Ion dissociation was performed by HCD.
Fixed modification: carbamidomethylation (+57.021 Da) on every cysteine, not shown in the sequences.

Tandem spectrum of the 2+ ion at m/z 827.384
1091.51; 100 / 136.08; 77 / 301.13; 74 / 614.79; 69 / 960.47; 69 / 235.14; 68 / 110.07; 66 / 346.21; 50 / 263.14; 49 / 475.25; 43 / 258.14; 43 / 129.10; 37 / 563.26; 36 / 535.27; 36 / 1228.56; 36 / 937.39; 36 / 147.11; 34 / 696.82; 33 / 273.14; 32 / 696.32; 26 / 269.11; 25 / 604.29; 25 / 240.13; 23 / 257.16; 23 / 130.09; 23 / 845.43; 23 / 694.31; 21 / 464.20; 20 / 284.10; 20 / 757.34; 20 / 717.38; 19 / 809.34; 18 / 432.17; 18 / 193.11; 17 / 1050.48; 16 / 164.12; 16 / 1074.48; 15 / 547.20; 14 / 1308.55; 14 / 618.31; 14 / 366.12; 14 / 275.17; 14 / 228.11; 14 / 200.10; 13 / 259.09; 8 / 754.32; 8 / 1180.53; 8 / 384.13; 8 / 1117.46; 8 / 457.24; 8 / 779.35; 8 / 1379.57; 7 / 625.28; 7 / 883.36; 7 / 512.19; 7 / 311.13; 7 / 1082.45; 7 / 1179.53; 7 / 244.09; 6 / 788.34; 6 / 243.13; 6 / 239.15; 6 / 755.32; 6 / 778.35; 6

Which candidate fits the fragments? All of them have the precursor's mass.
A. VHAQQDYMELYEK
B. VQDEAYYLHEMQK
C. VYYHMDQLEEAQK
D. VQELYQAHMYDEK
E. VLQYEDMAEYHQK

Selected: C, VYYHMDQLEEAQK. Counting the matched b and y ions gives 2 for A, 4 for B, 21 for C, 2 for D and 4 for E.

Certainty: firm, 99%
Peak assignments:
  1091.51 y9
  136.08 Imm-Y
  301.13 internal-YH
  614.79 y10^2
  960.47 y8
  235.14 a2
  110.07 Imm-H
  346.21 y3
  263.14 b2
  475.25 y4
  258.14 y2-NH3
  129.10 y1-H2O
  563.26 b4
  535.27 a4
  1228.56 y10
  937.39 b7
  147.11 y1
  696.82 y11^2 iso1
  273.14 internal-YH-CO
  696.32 y11^2
  269.11 internal-HM
  604.29 y5
  257.16 y2-H2O
  130.09 y1-NH3
  845.43 y7
  694.31 b5
  464.20 internal-YYH
  717.38 y6
  809.34 b6
  432.17 internal-YHM
  1050.48 b8
  1074.48 y9-NH3
  547.20 internal-YHMD
  1308.55 b10
  275.17 y2
  200.10 internal-AQ
  259.09 internal-EE
  754.32 b12^2
  1180.53 b9 iso1
  384.13 internal-HMD
  457.24 y4-H2O
  512.19 internal-HMDQ
  1179.53 b9
  244.09 internal-DQ
  243.13 internal-LE